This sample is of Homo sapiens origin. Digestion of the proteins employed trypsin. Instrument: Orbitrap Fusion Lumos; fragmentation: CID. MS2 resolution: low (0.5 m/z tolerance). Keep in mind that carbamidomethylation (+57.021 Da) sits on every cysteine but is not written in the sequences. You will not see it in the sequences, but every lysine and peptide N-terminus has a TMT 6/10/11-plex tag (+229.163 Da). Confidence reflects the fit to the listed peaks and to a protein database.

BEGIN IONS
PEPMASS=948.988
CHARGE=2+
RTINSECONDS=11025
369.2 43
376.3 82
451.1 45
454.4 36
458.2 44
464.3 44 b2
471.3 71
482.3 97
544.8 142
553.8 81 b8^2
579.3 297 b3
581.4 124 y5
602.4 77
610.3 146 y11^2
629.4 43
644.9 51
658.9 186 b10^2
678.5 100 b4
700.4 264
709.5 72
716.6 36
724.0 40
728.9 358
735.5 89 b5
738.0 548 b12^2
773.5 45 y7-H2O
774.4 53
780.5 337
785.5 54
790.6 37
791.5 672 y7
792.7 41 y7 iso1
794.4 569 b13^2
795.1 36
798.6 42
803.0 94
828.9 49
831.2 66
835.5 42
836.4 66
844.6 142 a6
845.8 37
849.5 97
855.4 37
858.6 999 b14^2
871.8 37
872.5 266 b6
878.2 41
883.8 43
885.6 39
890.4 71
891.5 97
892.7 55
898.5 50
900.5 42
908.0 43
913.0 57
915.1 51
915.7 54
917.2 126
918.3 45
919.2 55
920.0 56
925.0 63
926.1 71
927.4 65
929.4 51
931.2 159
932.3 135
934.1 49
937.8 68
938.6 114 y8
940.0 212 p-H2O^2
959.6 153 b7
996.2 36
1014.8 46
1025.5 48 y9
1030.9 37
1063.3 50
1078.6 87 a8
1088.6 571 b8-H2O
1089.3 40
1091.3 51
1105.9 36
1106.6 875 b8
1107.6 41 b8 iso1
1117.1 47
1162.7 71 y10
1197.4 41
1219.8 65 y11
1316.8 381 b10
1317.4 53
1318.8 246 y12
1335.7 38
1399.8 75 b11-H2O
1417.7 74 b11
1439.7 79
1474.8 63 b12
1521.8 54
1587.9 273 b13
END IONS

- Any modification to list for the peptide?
  Negative.

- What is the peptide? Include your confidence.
  SFDVGHSFPITGIQY
Chance of being right: 99%
Other possibilities: -

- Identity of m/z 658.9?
  m/z 658.9 represents b10^2, namely the first 10 residues (SFDVGHSFPI), charge 2+.

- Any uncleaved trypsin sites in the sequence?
  No missed cleavages.